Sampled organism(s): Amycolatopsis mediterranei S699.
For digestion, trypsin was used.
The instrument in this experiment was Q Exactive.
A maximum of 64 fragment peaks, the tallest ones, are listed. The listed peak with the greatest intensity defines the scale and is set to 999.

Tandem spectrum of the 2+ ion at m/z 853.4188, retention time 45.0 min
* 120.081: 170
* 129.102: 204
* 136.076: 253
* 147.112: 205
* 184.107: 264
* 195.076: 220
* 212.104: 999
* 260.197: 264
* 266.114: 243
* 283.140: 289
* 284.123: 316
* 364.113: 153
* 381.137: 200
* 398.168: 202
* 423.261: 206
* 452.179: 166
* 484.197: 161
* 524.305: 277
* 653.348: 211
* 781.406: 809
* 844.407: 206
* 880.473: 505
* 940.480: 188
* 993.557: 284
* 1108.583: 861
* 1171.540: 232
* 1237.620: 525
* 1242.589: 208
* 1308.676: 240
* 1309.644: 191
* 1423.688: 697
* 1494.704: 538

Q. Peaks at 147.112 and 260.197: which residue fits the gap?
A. Observed difference: 113.085. Matching residue: leucine or isoleucine (L/I). Residue mass: 113.084.

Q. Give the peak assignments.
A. 147.112: y1, 260.197: y2, 423.261: y3, 524.305: y4, 653.348: y5, 781.406: y6, 880.473: y7, 993.557: y8, 1108.583: y9, 1237.620: y10, 1308.676: y11, 1423.688: y12, 1494.704: y13, 212.104: b2, 283.140: b3, 398.168: b4, 129.102: y1-H2O, 195.076: b2-NH3, 266.114: b3-NH3, 381.137: b4-NH3, 452.179: b5-NH3, 184.107: a2, 844.407: p-H2O²⁺, 284.123: internal PAD, 136.076: imm. Y

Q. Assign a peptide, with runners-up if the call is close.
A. NPADAEDLVQETYLK [almost certain, 99%]

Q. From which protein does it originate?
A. RNA polymerase sigma-70 factor, ECF subfamily protein (RAM_40980, A0A9R0UDC3), residues 42 to 56.

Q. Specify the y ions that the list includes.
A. y1, y2, y3, y4, y5, y6, y7, y8, y9, y10, y11, y12 and y13.